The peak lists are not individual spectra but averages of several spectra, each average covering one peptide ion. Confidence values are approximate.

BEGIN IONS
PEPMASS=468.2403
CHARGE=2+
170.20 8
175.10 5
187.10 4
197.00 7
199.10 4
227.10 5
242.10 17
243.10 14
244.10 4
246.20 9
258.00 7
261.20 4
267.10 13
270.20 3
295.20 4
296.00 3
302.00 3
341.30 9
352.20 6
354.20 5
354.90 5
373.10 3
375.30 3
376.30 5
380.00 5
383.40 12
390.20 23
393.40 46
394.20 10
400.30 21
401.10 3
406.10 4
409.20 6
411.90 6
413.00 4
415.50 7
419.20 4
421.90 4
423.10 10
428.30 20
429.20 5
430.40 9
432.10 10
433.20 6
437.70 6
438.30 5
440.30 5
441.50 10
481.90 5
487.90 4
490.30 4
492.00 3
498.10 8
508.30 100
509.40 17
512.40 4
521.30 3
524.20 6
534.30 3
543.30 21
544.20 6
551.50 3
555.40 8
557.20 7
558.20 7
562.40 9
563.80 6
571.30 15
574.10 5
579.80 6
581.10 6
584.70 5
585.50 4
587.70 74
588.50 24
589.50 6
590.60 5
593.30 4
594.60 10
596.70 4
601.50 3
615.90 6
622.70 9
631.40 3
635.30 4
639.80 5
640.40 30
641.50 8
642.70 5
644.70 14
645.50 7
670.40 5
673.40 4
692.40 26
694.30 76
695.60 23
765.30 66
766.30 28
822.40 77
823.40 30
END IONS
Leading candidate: IGAWDFAR
ID confidence: 0.99
Mods: none | Elemental formula: C44H62N12O11 | Calculated monoisotopic mass: 934.4661 Da | Protein: Ubiquinone biosynthesis monooxygenase COQ6, mitochondrial (coq6, Q9Y7Z9) | Location: 104-111 | Order not shown by the fragments: none
Marked peaks:
y4	508.30
y7	822.40
y5	694.30
y6	765.30
y3	393.40
y7 isotope	823.40
y6 isotope	766.30
b5	543.30
b4	428.30
b3	242.10
y4 isotope	509.40
y6(2+)	383.40
y3 isotope	394.20
y2	246.20
b5 isotope	544.20
y1	175.10
b4 isotope	429.20
y4-H2O	490.30

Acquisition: The sample material stems from Schizosaccharomyces pombe. The spectra were recorded with CID fragmentation. Fragment tolerance: 0.5 m/z.